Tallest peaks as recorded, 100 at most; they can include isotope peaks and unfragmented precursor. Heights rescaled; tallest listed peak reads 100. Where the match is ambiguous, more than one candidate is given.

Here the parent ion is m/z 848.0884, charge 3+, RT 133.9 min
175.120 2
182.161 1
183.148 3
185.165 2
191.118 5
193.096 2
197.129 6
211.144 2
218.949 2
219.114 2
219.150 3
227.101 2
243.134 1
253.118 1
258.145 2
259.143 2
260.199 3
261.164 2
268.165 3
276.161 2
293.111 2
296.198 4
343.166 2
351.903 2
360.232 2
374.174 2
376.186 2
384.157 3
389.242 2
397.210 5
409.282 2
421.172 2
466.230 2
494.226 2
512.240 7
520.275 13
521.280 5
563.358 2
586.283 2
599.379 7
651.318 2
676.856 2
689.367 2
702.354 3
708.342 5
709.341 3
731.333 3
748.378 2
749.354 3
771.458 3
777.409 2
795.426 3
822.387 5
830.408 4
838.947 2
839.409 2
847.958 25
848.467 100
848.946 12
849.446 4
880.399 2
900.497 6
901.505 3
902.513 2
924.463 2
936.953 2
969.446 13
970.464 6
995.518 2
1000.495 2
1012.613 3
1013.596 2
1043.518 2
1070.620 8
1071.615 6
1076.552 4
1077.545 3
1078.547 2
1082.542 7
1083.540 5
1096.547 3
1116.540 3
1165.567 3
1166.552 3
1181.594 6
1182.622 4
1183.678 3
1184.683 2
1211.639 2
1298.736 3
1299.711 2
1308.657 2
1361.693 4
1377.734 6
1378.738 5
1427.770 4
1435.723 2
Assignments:
| m/z | ion |
|---|---|
| 276.16 | y2 +EK |
| 520.28 | y4 +PF |
| 651.32 | y5 +M |
| 708.34 | y6 +G |
| 822.39 | y7 +N |
| 969.45 | y8 +F |
| 1082.54 | y9 +L |
| 1181.59 | y10 +V |
| 1377.73 | y12 +PV |
| 689.37 | y12 2+ |
| 384.16 | b3 +GYY |
| 1165.57 | b11 |
| 1361.69 | b13 +PV |
| 258.15 | y2-H2O |
| 880.40 | b8-H2O |
| 193.10 | a2 |
| 268.17 | internal-GPL |
| 296.20 | internal-PVV |
| 360.23 | internal-VLF |
| 374.17 | internal-PFE |
| 409.28 | internal-LPVV |
| 421.17 | internal-YEQ |
| 521.28 | y4 isotope |
| 709.34 | y6 isotope |
| 1083.54 | y9 isotope |
| 1378.74 | y12 isotope |
Candidates:
- GYYEQTGVGPLPVVLFNGMPFEK: 0.90
Elemental formula: C120H176N26O33S
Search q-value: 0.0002
Observed mass: 2541.243 Da
Residues whose order the peaks leave open: G1-Y3, E4-L11, P12-V13, P20-F21, E22-K23

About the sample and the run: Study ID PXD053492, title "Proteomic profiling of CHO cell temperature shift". Taxon: Cricetulus griseus. Recorded for this sample: strain: CHO-K1 (monoclonal antibody producing); material: cells; medium: SFM-II; treatment: temperature shift to 31 °C. The protease here was trypsin. The instrument was Orbitrap Eclipse, and the fragmentation method was HCD.